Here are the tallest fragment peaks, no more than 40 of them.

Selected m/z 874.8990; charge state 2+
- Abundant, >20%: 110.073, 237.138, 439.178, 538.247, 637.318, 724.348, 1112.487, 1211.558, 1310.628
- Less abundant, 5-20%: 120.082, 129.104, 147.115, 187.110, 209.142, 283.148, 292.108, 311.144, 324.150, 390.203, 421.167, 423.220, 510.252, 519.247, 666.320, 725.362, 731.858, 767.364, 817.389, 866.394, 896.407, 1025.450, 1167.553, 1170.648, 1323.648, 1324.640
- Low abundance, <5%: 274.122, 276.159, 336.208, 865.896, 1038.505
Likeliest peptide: DWHVVSEETFENEK
Match confidence: probable
Modified residues: none
Molecular formula: C77H109N19O28
Monoisotopic mass: 1747.7689 Da
Explained intensity: 90%
Backbone bonds with an ion: 12 of 13
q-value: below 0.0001
Stretches of unproven order: W2-H3
Ions assigned:
Imm-H 110.073
Imm-F 120.082
y1-H2O 129.104
y1 147.115
int(VS) 187.110
int(HV-CO) 209.142
int(HV) 237.138
a2 274.122
y2 276.159
int(WH) 324.150
int(HVV) 336.208
y3 390.203
b3-H2O 421.167
int(WHV) 423.220
b3 439.178
a4 510.252
y4 519.247
b4 538.247
b5 637.318
y5 666.320
b6 724.348
y6 767.364
y13²⁺ 817.389
prec-H2O²⁺ 865.896
prec-NH3²⁺ 866.394
y7 896.407
y8 1025.450
y9 1112.487
y10 1211.558
y11 1310.628

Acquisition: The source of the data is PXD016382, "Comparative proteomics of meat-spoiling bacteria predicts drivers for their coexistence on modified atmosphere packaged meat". Recorded for this sample: material: bacterial cells; medium: meat simulation medium; time: exponential growth phase. For digestion, trypsin was used. Note that the data were acquired on Q Exactive HF-X with HCD fragmentation.